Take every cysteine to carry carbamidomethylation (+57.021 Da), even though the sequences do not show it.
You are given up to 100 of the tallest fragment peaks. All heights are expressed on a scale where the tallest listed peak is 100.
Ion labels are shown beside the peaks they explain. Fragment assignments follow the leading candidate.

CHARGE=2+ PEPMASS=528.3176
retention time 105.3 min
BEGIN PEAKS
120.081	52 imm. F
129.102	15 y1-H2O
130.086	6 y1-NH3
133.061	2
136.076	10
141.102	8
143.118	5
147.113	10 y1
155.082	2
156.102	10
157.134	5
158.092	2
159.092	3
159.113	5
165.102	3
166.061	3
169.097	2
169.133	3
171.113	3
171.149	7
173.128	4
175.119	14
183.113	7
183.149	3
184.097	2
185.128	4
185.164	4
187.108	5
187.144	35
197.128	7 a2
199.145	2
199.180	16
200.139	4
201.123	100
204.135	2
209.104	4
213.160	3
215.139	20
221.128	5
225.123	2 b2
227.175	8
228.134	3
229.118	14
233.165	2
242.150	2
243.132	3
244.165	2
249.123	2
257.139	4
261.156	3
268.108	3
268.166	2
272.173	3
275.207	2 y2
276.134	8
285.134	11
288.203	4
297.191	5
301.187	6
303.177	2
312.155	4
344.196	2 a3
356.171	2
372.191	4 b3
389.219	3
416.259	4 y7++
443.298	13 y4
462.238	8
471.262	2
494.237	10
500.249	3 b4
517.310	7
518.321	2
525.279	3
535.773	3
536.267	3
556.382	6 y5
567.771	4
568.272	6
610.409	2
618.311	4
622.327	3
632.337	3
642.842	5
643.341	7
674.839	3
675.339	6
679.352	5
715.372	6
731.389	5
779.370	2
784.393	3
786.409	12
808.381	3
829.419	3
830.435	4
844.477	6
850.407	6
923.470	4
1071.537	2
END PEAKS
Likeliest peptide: [-17.0265]-QLFQLPAKK
Probability correct: 0.99
Modifications: cyclisation to pyroglutamate on the N-terminus
Theoretical neutral mass: 1054.6175 Da
Precursor mass error: +3.0 ppm
Matched intensity: 19%
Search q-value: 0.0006
Source protein: Mortality factor 4-like protein 2 (MORF4L2, Q15014)
Taxon: Homo sapiens

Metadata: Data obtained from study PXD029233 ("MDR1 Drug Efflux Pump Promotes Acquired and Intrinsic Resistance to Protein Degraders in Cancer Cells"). Species: Homo sapiens. Conditions of this sample: strain: SUM159; material: cancer cells; resistance: MZ1-resistant; extract: total proteome. The enzyme used for digestion was trypsin. Frag. method: HCD.